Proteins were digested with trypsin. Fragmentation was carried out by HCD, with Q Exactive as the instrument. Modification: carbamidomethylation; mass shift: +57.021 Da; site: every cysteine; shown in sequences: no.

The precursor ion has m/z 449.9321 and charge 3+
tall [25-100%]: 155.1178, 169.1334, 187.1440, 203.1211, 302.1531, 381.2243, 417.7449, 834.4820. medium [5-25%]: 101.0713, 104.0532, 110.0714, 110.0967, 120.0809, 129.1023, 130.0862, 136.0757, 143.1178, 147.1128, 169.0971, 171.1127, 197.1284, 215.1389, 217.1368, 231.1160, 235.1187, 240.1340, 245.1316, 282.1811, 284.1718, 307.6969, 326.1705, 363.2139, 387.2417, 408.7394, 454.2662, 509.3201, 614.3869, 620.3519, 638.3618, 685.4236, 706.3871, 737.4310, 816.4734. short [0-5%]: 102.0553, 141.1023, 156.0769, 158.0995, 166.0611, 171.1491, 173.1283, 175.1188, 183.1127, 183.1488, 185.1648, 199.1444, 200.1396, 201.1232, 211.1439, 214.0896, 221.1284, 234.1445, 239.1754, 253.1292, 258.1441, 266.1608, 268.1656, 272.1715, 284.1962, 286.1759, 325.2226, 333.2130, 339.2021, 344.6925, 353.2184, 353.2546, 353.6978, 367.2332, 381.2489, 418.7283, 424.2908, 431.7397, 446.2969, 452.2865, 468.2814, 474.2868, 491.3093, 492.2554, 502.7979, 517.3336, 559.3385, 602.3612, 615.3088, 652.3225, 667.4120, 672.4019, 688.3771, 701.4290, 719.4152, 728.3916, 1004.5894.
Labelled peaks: 147.1128: y1 +K; 284.1718: y2 +H; 381.2243: y3 +P; 509.3201: y4 +K; 638.3618: y5 +E; 737.4310: y6 +V; 834.4820: y7 +P; 417.7449: y7²⁺; 474.2868: y8²⁺ +L; 1004.5894: y9 +G; 502.7979: y9²⁺; 559.3385: y10²⁺ +L; 231.1160: b2 +VM; 129.1023: y1-H2O; 130.0862: y1-NH3; 266.1608: y2-H2O; 363.2139: y3-H2O; 491.3093: y4-H2O; 620.3519: y5-H2O; 719.4152: y6-H2O; 816.4734: y7-H2O; 408.7394: y7-H2O²⁺; 203.1211: a2; 268.1656: internal GLP; 284.1962: internal LGL; 302.1531: internal MLG; 326.1705: internal PVE; 367.2332: internal GLPV; 381.2489: internal LGLP; 454.2662: internal PVEK; 492.2554: internal EKPH; 688.3771: internal PVEKPH; 102.0553: immonium E; 104.0532: immonium M; 110.0714: immonium H
Possible peptides:
1. VMLGLPVEKPHK, 0.99
Molecular formula: C62H106N16O15S
Theoretical neutral mass: 1346.7744 Da
Precursor mass error: +0.0 ppm
Explained intensity: 47%
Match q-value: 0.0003
Measured neutral mass: 1346.774 Da
Order not shown by the fragments: V1-M2